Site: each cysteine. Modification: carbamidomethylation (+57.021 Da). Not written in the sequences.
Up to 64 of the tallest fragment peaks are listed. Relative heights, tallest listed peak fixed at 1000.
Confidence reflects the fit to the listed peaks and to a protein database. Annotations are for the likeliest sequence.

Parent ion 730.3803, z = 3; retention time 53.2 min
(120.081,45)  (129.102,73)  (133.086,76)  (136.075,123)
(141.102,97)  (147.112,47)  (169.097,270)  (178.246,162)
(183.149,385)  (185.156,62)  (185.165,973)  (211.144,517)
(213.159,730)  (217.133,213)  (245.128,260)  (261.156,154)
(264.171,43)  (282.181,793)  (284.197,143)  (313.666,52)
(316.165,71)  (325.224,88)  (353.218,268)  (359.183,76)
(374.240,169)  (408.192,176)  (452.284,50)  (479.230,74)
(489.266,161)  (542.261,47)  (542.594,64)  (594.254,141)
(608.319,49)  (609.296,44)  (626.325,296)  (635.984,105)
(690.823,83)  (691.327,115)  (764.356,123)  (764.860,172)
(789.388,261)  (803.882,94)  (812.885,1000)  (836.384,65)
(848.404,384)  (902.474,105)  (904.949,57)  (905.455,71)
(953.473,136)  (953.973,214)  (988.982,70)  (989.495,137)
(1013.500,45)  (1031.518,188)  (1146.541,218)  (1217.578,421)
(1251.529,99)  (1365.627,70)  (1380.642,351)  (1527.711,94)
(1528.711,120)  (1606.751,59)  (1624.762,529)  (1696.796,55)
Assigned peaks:
ion	m/z
y1+ +K	147.112
y3+ +GG	261.156
y4+ +L	374.240
y5+ +D	489.266
y6+ +H	626.325
y6++	313.666
y7+ +Y	789.388
y8+ +L	902.474
y9+ +E	1031.518
y10+ +D	1146.541
y11+ +A	1217.578
y11++	609.296
y12+ +Y	1380.642
y12++	690.823
y13+ +F	1527.711
y13++	764.356
y14+ +P	1624.762
y14++	812.885
y15++ +A	848.404
y16++ +L	904.949
y17++ +P	953.473
y17+++	635.984
y18++ +A	988.982
b2+ +LV	213.159
b3+ +A	284.197
y1-H2O+	129.102
y6-H2O+	608.319
y9-H2O+	1013.500
y14-H2O+	1606.751
y14-H2O++	803.882
a2+	185.165
int. AP-CO	141.102
int. AP	169.097
int. PL-CO	183.149
int. PL	211.144
int. PF-CO	217.133
int. PF	245.128
int. APL	282.181
int. APF	316.165
int. APLA	353.218
int. PFY	408.192
int. APFY	479.230
int. PFYAD	594.254
imm. F	120.081
imm. Y	136.075
y12++ iso1	691.327
y13++ iso1	764.860
y16++ iso1	905.455
y17++ iso1	953.973
y13+ iso1	1528.711
Best match: LVAPLAPFYADELYHDLGGK
Match confidence: confident
Mods: none | Elemental formula: C104H153N23O29 | Theoretical neutral mass: 2188.1205 Da | Intensity explained: 91% | Bond coverage: 17 of 19 | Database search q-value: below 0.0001 | From protein: Isoleucine--tRNA ligase (ileS, A0AAD1BKA8) | Position in protein: 943-962 | Precursor neutral mass: 2188.119 Da | Residues the ladder does not order: L1-V2

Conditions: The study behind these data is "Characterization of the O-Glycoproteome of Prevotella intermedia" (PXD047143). Material from Prevotella intermedia ATCC 25611 = DSM 20706 was analysed. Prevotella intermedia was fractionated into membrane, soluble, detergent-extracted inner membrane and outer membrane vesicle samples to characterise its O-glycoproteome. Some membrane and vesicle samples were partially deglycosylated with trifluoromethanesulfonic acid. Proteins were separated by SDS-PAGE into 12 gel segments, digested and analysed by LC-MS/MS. Recorded for this sample: strain: ATCC 25611. For digestion, trypsin was used. What were the spectra measured on? Orbitrap Fusion Lumos.